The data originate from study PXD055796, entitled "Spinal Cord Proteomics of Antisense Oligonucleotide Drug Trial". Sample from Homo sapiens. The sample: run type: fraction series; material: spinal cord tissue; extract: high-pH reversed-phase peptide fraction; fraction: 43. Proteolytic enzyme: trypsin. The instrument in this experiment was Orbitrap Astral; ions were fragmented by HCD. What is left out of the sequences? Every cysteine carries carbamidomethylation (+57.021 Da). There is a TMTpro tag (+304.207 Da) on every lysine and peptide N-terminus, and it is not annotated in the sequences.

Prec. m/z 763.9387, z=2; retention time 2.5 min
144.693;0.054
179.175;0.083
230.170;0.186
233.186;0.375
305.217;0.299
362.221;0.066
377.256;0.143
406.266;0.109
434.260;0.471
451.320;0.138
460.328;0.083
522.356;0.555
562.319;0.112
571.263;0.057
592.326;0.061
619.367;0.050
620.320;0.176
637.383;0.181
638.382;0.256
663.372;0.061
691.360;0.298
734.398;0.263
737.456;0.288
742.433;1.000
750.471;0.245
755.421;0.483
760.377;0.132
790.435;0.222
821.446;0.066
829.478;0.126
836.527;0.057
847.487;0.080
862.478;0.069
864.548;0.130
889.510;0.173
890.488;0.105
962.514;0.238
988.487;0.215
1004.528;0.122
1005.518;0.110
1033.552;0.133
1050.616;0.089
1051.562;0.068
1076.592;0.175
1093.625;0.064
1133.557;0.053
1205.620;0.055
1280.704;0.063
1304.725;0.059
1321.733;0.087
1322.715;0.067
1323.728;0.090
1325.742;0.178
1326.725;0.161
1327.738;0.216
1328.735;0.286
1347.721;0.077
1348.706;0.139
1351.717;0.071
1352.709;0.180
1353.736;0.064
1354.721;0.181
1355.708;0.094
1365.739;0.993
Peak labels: 451.32 y1 +K, 522.36 y2 +A, 637.38 y3 +D, 750.47 y4 +L, 1093.63 y7 +GER[Deamidated], 434.26 b1 +E, 620.32 b3 +GE, 890.49 b5 +R[Deamidated]L, 1005.52 b6 +D, 619.37 y3-H2O, 1076.59 y7-NH3, 760.38 b4-NH3, 988.49 b6-NH3, 406.27 a1, 592.33 a3, 755.42 precursor-NH3²⁺, 305.22 intact tag
Ranking:
  EGER[Deamidated]LDAK [0.90]
Calculated mass: 1525.8597 Da | Mass error: +2.0 ppm | Matched intensity: 31% | Cleavages seen: 6 of 7 | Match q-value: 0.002 | Protein: Cytoplasmic FMR1-interacting protein 1 (CYFIP1, Q7L576) | Position in protein: 1039-1046 | Protein's organism: Homo sapiens | Precursor neutral mass: 1525.863 Da